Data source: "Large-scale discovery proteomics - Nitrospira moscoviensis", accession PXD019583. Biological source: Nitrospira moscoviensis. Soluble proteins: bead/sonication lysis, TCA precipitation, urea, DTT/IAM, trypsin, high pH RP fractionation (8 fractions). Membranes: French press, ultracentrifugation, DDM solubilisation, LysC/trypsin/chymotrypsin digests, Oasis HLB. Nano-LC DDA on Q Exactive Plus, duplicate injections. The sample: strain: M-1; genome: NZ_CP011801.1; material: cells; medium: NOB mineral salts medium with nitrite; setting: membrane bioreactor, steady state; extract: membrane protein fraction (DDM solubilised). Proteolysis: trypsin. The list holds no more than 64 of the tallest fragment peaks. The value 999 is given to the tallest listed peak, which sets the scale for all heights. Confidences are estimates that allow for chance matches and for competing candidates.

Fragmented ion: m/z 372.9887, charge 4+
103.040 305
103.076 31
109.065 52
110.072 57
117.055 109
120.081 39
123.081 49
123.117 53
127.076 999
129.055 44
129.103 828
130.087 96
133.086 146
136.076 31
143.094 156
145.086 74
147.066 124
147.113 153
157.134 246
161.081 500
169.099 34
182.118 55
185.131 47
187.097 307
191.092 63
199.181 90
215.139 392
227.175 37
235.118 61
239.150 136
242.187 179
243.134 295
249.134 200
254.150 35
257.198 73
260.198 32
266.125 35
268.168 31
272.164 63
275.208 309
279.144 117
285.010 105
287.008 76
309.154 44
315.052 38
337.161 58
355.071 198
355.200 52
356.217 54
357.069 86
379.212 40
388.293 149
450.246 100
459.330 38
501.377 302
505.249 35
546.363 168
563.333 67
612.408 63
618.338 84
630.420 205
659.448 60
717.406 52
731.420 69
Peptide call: ILGHAAPAVISAIKK
Probability correct: 90%
PTMs: none; Elemental formula: C69H121N19O17; Calculated mass: 1487.9188 Da; Precursor error: +4.6 ppm; Share of listed intensity explained: 25%; Bonds covered: 9 of 14; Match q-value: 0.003; Specificity: one end was not made by the enzyme
Ion assignments: 110.072: immonium H; 129.103: y1-H2O; 130.087: y1-NH3; 147.113: y1; 199.181: a2; 227.175: b2; 257.198: y2-H2O; 275.208: y2; 388.293: y3; 459.330: y4; 546.363: y5; 563.333: b6; 659.448: y6; 731.420: b8